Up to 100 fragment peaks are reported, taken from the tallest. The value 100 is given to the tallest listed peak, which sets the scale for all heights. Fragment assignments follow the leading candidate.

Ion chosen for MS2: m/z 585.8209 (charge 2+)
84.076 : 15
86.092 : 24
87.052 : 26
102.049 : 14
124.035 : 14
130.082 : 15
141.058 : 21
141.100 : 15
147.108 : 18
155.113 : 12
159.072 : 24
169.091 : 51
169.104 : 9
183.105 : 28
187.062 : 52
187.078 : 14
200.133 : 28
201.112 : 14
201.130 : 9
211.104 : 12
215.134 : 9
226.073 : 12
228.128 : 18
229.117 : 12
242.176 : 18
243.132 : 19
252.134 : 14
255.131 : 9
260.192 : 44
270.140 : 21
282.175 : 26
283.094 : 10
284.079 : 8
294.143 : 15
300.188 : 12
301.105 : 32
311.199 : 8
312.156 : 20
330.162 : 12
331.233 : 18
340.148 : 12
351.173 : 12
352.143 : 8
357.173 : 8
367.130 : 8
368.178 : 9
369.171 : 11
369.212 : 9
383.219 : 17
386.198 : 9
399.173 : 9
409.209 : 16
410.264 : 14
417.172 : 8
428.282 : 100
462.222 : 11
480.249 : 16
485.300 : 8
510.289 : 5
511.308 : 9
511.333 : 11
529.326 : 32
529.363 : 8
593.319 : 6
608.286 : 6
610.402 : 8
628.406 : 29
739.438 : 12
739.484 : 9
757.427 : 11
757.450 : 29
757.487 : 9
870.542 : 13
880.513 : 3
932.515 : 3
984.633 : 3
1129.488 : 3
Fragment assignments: 260.19: y2, 331.23: y3, 428.28: y4, 529.33: y5, 628.41: y6, 757.45: y7, 870.54: y8, 511.33: y5-H2O, 610.40: y6-H2O, 739.44: y7-H2O, 312.16: int(EVT-H2O), 330.16: int(EVT), 357.17: int(ENI), 369.21: int(VTPA)
Shortlist:
1) GENIEVTPALK: 0.99
Theoretical neutral mass: 1169.6292 Da
Precursor error: -1.7 ppm
Share of listed intensity explained: 28%
Bonds covered: 7 of 10
Source protein: Ribosome hibernation promotion factor (yvyD, P28368)
Residues: 7-17
Observed mass: 1169.627 Da

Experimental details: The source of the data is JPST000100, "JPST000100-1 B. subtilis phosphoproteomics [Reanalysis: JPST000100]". The sample material stems from Bacillus subtilis. Bacterial protein digestion, phosphopeptide enrichment, LC-MS/MS on a TripleTOF 5600. Conditions of this sample: extract: phosphopeptide enrichment. Enzyme used for proteolysis: trypsin. Source instrument: TripleTOF 5600.